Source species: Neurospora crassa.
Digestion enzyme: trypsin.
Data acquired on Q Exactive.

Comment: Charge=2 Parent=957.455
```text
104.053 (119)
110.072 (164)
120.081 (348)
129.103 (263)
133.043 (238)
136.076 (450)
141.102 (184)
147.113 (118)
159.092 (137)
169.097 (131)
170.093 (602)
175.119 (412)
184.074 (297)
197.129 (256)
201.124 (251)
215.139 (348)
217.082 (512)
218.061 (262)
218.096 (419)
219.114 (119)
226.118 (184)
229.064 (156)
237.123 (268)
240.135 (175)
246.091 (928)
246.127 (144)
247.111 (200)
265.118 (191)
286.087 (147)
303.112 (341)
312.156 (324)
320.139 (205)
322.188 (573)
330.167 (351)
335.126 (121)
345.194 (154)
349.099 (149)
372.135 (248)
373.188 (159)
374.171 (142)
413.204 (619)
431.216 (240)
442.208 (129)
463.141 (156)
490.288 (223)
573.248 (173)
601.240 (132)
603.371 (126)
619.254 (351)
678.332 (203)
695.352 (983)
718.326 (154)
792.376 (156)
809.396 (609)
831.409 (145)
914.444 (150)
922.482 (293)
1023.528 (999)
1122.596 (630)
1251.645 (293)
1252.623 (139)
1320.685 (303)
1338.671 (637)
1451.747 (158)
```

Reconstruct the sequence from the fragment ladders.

A precursor at m/z 957.455 with charge 2+ means a neutral mass of 1912.895 Da.

y-ion series, C-terminus onward, starting at 19.018 (water plus a proton):
y1 175.119: +156.101 = R
y2 322.188: +147.069 = F
y(n) 695.352: +373.164 = an unassigned stretch
y(n) 809.396: +114.044 = N
y(n) 922.482: +113.086 = L/I
y(n) 1023.528: +101.046 = T
y(n) 1122.596: +99.068 = V
y(n) 1251.645: +129.049 = E
y(n) 1338.671: +87.026 = S
y(n) 1451.747: +113.076 = L/I
What remains between the final y ion and the whole peptide (MH+)? 462.16 = an unassigned stretch

b series, reading in from the N-terminus, initial value a proton (1.007):
b2 246.091: +245.084 = a gap, perhaps M + N
b3 303.112: +57.021 = G
b4 463.141: +160.029 = C(+57.02)

Combined: [245.084 Da]GC(+57.02)LSEVTLN[373.164 Da]FR. These steps give only the mass of each gap. L stands for leucine or isoleucine, which have the same mass.

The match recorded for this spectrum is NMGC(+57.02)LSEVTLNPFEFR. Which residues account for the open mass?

- NM: calculated 245.083, observed 245.084
- PFE: calculated 373.164, observed 373.164
Peptide mass: 1912.881 Da (calculated).

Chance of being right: 90%
Peak identities:
m/z 104.053: imm M
m/z 120.081: imm F
m/z 133.043: imm C(cam)
m/z 175.119: y1
m/z 197.129: int TL-H2O
m/z 201.124: int LS
m/z 215.139: int TL
m/z 217.082: int SE
m/z 218.061: int GC(+57.02)
m/z 218.096: a2
m/z 229.064: b2-NH3
m/z 246.091: b2
m/z 286.087: b3-NH3
m/z 303.112: b3
m/z 312.156: int LSE-H2O
m/z 322.188: y2
m/z 330.167: int LSE
m/z 349.099: int MGC(+57.02)
m/z 374.171: int PFE
m/z 463.141: b4
m/z 678.332: y5-NH3
m/z 695.352: y5
m/z 792.376: y6-NH3
m/z 809.396: y6
m/z 922.482: y7
m/z 1023.528: y8
m/z 1122.596: y9
m/z 1251.645: y10
m/z 1338.671: y11
m/z 1451.747: y12